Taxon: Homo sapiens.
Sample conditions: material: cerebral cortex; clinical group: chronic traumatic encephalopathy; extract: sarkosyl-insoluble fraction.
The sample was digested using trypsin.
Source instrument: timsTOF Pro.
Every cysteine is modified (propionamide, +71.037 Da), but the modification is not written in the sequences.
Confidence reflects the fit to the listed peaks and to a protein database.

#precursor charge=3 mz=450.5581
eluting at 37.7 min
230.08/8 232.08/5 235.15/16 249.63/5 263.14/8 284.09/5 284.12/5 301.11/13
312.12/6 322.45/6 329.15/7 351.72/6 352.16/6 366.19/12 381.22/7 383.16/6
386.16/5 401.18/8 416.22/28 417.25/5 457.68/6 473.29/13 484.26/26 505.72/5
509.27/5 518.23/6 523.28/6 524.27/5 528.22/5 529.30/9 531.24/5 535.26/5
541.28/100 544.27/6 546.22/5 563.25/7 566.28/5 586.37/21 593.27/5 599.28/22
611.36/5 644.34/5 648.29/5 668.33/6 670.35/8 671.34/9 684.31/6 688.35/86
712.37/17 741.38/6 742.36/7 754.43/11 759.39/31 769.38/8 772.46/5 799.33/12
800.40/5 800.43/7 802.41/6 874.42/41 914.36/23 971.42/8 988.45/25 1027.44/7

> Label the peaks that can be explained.
484.26 -> y4; 541.28 -> y5 +G; 688.35 -> y6 +F; 759.39 -> y7 +A; 874.42 -> y8 +D; 988.45 -> y9 +N; 544.27 -> y10 2+ +V; 263.14 -> b2 +VY; 366.19 -> y3-NH3; 523.28 -> y5-H2O; 670.35 -> y6-H2O; 671.34 -> y6-NH3; 741.38 -> y7-H2O; 742.36 -> y7-NH3; 971.42 -> y9-NH3; 535.26 -> y10-H2O 2+; 235.15 -> a2; 230.08 -> internal ND; 301.11 -> internal NDA

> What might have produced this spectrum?
- VYVNDAFGTAHR 99%

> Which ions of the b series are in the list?
b2.

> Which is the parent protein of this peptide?
Phosphoglycerate kinase 1 (PGK1, P00558), residues 160 to 171; it is shared, with other genes numbering 1.

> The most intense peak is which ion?
At m/z 541.28 the ion is y5, which denotes the last 5 residues (GTAHR), charge 1+.

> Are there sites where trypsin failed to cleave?
None present.